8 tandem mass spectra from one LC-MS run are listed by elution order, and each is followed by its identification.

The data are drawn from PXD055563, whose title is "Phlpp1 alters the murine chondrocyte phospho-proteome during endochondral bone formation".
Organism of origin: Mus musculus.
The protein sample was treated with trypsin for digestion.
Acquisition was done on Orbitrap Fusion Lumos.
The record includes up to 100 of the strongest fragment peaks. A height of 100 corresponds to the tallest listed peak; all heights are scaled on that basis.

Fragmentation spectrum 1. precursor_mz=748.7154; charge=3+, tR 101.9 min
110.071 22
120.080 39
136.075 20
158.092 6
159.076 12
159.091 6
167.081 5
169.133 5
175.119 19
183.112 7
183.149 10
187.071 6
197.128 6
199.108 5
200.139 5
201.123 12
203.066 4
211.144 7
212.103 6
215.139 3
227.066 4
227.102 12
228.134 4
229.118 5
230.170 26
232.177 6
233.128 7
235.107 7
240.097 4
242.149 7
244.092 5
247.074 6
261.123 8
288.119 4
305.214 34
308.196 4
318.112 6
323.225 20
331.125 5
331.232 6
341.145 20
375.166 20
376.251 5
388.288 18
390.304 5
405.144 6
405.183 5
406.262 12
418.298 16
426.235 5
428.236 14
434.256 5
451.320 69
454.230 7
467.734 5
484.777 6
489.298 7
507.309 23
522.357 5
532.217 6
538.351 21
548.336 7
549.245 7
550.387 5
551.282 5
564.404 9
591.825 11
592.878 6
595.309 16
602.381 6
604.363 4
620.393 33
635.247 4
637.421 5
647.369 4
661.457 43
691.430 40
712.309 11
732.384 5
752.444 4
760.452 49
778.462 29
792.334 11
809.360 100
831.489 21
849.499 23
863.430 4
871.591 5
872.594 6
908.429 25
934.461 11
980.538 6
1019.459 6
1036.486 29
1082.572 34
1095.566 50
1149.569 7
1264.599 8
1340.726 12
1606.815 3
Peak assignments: 175.119 is y1 +R; 549.245 is y4 +NME; 712.309 is y5 +Y; 809.360 is y6 +P; 405.183 is y6++; 908.429 is y7 +V; 1036.486 is y8 +Q; 1149.569 is y9 +I; 1264.599 is y10 +D; 406.262 is b1 +(tmtpro)-T; 507.309 is b2 +T; 620.393 is b3 +L; 691.430 is b4 +A; 778.462 is b5 +S; 849.499 is b6 +A; 980.538 is b7 +M; 1095.566 is b8 +D; 158.092 is y1-NH3; 532.217 is y4-NH3; 792.334 is y6-NH3; 1019.459 is y8-NH3; 489.298 is b2-H2O; 602.381 is b3-H2O; 760.452 is b5-H2O; 831.489 is b6-H2O; 159.076 is internal-AS; 169.133 is internal-VP-CO; 197.128 is internal-VP; 200.139 is internal-QV-CO; 201.123 is internal-DI-CO; 215.139 is internal-TL; 228.134 is internal-QV; 229.118 is internal-DI; 233.128 is internal-PY-CO; 242.149 is internal-IQ; 247.074 is internal-MD; 261.123 is internal-PY; 318.112 is internal-AMD; 375.166 is internal-PYN; 405.144 is internal-SAMD; 635.247 is internal-PYNME; 136.075 is imm. Y; 305.214 is intact tag
Interpretation: (tmtpro)-TTLASAMDIQVPYNMER
ID confidence: secure, 99%

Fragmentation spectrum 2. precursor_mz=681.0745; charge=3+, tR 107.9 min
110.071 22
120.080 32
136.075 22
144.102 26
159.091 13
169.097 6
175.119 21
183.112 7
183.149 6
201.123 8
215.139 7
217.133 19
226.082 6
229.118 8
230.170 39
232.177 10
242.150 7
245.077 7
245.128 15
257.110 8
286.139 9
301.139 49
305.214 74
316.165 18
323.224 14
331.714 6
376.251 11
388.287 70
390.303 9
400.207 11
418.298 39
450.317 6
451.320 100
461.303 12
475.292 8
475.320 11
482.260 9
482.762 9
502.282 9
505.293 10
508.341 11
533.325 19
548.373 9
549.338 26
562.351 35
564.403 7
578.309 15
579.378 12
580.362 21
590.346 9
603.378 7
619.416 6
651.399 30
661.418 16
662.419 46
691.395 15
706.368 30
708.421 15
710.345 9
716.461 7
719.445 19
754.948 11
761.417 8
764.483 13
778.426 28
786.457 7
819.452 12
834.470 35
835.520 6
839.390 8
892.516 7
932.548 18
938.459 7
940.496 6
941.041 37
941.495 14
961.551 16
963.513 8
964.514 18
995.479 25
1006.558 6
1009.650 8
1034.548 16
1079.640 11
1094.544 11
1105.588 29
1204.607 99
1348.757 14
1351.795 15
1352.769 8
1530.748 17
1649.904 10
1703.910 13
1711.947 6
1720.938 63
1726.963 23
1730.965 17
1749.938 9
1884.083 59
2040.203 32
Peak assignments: 451.320 is y1 +K(tmtpro); 662.419 is y3 +PN; 331.714 is y3++; 754.948 is y10++; 418.298 is b1 +(tmtpro)-L; 533.325 is b2 +D; 475.292 is b5++ +FLR; 932.548 is b5-NH3; 390.303 is a1; 120.080 is imm. F; 305.214 is intact tag
Interpretation: (tmtpro)-LDFLRPFSVPNK(tmtpro)
ID confidence: probable, 90%

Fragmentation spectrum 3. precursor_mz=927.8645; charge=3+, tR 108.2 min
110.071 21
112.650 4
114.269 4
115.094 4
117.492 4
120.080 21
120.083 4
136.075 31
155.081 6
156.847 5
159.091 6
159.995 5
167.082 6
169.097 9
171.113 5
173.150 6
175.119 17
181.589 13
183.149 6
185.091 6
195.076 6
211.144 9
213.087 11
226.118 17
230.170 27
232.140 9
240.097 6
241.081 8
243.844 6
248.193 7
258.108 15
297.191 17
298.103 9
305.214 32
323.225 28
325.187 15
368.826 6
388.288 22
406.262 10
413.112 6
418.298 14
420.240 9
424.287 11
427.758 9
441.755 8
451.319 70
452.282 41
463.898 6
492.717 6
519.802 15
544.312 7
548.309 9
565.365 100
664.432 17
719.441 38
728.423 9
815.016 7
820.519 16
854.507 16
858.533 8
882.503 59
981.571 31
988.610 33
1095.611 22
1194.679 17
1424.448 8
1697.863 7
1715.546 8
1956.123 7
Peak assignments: 451.319 is y1 +K(tmtpro); 664.432 is y3 +VN; 820.519 is y5 +GV; 988.610 is y7 +PA; 452.282 is b1 +(tmtpro)-F; 565.365 is b2 +L; 719.441 is b4 +PG; 882.503 is b5 +Y; 981.571 is b6 +V; 1095.611 is b8 +GG; 1194.679 is b9 +V; 424.287 is a1; 854.507 is a5; 155.081 is internal-PG; 169.097 is internal-PA; 183.149 is internal-LP-CO; 211.144 is internal-LP; 226.118 is internal-PAG; 240.097 is internal-QE-H2O; 258.108 is internal-QE; 325.187 is internal-PAGV; 120.080 is imm. F; 136.075 is imm. Y; 305.214 is intact tag
Interpretation: (tmtpro)-FLPGYVGGVQEGAITPAGVVNK(tmtpro)
ID confidence: secure, 99%

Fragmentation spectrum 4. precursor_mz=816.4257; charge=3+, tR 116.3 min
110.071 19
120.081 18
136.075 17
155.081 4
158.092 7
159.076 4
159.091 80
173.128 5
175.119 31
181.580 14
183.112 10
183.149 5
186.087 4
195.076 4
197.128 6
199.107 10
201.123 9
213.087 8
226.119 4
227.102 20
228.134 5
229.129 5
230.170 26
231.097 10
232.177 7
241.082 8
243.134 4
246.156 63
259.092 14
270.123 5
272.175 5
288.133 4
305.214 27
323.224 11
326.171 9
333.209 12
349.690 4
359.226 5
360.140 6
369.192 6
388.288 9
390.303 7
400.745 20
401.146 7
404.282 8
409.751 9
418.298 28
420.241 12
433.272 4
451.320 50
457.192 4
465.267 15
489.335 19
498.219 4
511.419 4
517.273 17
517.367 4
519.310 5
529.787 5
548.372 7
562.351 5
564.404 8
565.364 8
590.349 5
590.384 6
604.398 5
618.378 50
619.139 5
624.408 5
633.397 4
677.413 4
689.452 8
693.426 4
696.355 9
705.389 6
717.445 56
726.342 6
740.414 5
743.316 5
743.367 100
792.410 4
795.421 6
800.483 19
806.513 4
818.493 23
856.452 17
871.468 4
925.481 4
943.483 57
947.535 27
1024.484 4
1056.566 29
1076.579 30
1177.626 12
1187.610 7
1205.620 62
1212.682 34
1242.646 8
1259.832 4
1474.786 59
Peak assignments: 175.119 is y1 +R; 246.156 is y2 +A; 517.273 is y5 +VGD; 743.367 is y7 +PE; 856.452 is y8 +I; 943.483 is y9 +S; 1056.566 is y10 +L; 1242.646 is y11 +W; 418.298 is b1 +(tmtpro)-L; 489.335 is b2 +A; 618.378 is b3 +E; 717.445 is b4 +V; 818.493 is b5 +T; 947.535 is b6 +E; 1076.579 is b7 +E; 1205.620 is b8 +E; 158.092 is y1-NH3; 229.129 is y2-NH3; 726.342 is y7-NH3; 925.481 is y9-H2O; 800.483 is b5-H2O; 1187.610 is b8-H2O; 390.303 is a1; 590.384 is a3; 689.452 is a4; 1177.626 is a8; 173.128 is internal-VT-CO; 183.112 is internal-VT-H2O; 199.107 is internal-PE-CO; 201.123 is internal-VT; 213.087 is internal-TE-H2O; 227.102 is internal-PE; 231.097 is internal-TE; 241.082 is internal-EE-H2O; 259.092 is internal-EE; 326.171 is internal-PEV; 360.140 is internal-TEE; 498.219 is internal-PEVGD; 159.091 is imm. W; 305.214 is intact tag
Interpretation: (tmtpro)-LAEVTEEEWLSIPEVGDAR
ID confidence: secure, 99%

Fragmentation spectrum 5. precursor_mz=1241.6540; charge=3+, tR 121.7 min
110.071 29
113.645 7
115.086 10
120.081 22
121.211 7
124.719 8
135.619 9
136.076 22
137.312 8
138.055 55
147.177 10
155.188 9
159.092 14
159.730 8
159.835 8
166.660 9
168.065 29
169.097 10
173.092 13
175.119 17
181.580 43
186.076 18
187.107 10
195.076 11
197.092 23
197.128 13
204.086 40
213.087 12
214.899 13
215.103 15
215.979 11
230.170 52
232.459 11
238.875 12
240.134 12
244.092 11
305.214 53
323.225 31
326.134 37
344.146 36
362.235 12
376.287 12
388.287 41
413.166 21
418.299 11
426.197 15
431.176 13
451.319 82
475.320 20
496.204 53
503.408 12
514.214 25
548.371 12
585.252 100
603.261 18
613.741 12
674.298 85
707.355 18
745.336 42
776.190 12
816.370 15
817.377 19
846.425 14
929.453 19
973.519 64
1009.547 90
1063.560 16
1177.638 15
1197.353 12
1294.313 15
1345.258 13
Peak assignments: 451.319 is y1 +K(tmtpro); 1009.547 is y7; 1177.638 is y9 +PA; 215.103 is b2 +(ac)-AT; 344.146 is b3 +E; 431.176 is b4 +S; 603.261 is b6 +TA; 674.298 is b7 +A; 745.336 is b8 +A; 816.370 is b9 +A; 929.453 is b10 +I; 1063.560 is y8-NH3; 197.092 is b2-H2O; 326.134 is b3-H2O; 413.166 is b4-H2O; 514.214 is b5-H2O; 585.252 is b6-H2O; 187.107 is a2; 240.134 is internal-APA; 305.214 is intact tag
Interpretation: (ac)-ATESTAAAAIAAELVSADK(tmtpro)IEDAPAPSTSADK(tmtpro)
ID confidence: probable, 90%

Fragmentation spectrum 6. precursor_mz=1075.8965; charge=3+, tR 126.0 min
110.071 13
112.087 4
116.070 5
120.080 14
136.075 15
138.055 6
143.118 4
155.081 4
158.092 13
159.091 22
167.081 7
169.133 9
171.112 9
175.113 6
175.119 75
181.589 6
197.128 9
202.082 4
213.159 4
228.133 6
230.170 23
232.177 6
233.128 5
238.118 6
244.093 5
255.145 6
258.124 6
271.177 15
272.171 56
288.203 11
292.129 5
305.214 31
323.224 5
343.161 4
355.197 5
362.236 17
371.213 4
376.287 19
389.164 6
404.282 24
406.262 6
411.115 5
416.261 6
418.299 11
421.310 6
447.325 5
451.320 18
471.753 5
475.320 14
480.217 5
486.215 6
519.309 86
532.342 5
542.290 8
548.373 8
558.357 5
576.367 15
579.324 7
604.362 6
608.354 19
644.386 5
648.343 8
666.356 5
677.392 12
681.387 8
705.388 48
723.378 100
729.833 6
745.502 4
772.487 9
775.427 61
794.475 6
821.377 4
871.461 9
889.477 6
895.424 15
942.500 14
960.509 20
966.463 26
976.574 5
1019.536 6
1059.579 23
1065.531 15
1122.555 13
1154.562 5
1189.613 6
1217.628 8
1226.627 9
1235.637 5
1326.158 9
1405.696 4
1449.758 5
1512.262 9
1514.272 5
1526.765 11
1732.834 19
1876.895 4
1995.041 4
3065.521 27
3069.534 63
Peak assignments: 175.119 is y1 +R; 288.203 is y2 +I; 644.386 is y5 +WAV; 775.427 is y6 +M; 1189.613 is y9 +LWD; 1405.696 is y11 +SE; 1732.834 is y14 +PTE; 362.236 is b1 +(tmtpro)-G; 475.320 is b2 +L; 576.367 is b3 +T; 772.487 is b5 +PV; 976.574 is b7 +FG; 158.092 is y1-NH3; 271.177 is y2-NH3; 558.357 is b3-H2O; 447.325 is a2; 548.373 is a3; 389.164 is internal-MWA; 112.087 is imm. R-NH3; 120.080 is imm. F; 136.075 is imm. Y; 159.091 is imm. W; 305.214 is intact tag
Interpretation: (tmtpro)-GLTPVFGPYTRPTESELWDMWAVIR
ID confidence: secure, 99%

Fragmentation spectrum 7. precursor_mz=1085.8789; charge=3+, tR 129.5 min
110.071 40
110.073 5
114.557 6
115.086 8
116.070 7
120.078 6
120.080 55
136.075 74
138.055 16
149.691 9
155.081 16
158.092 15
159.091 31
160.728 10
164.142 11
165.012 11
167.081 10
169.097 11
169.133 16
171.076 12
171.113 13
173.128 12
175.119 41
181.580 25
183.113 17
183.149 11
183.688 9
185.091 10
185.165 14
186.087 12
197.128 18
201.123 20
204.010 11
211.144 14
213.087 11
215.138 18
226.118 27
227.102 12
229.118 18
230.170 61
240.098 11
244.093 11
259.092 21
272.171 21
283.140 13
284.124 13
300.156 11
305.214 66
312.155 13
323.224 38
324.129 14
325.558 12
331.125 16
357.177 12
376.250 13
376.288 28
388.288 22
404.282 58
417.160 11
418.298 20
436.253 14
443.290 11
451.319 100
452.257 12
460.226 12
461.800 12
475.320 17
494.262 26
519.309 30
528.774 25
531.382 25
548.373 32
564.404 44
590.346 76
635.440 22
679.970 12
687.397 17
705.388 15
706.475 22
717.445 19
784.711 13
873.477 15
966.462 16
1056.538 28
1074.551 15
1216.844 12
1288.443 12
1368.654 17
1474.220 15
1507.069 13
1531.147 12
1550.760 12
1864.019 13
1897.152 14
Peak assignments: 451.319 is y1 +K(tmtpro); 564.404 is y2 +L; 635.440 is y3 +A; 706.475 is y4 +A; 404.282 is b1 +(tmtpro)-V; 475.320 is b2 +A; 590.346 is b3 +D; 687.397 is b4 +P; 873.477 is b5 +W; 1074.551 is b8 +GGS; 1368.654 is b10 +YM; 705.388 is y10-H2O++; 1056.538 is b8-H2O; 376.288 is a1; 284.124 is internal-ADP; 331.125 is internal-TND; 136.075 is imm. Y; 159.091 is imm. W; 305.214 is intact tag
Interpretation: (tmtpro)-VADPWGGSYMMESLTNDVYEAALK(tmtpro)
ID confidence: probable, 90%

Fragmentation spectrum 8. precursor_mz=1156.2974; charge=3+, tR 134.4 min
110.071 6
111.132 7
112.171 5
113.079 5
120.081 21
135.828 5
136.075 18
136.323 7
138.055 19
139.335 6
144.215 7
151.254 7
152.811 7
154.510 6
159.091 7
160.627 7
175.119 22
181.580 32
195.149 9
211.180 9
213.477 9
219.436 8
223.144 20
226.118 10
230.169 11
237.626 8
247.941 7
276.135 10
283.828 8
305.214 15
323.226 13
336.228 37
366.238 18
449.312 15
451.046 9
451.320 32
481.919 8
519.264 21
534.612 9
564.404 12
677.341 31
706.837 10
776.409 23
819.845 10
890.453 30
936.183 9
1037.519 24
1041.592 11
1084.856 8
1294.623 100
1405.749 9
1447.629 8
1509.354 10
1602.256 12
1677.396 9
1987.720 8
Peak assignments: 451.320 is y1 +K(tmtpro); 564.404 is y2 +L; 1041.592 is y6; 677.341 is b3 +(tmtpro)-DQE; 776.409 is b4 +V; 890.453 is b5 +N; 1037.519 is b6 +F; 1294.623 is b8 +QE; 120.081 is imm. F; 136.075 is imm. Y; 305.214 is intact tag
Interpretation: (tmtpro)-DQEVNFQEYVAFLGALALIYNEALK(tmtpro)
ID confidence: probable, 90%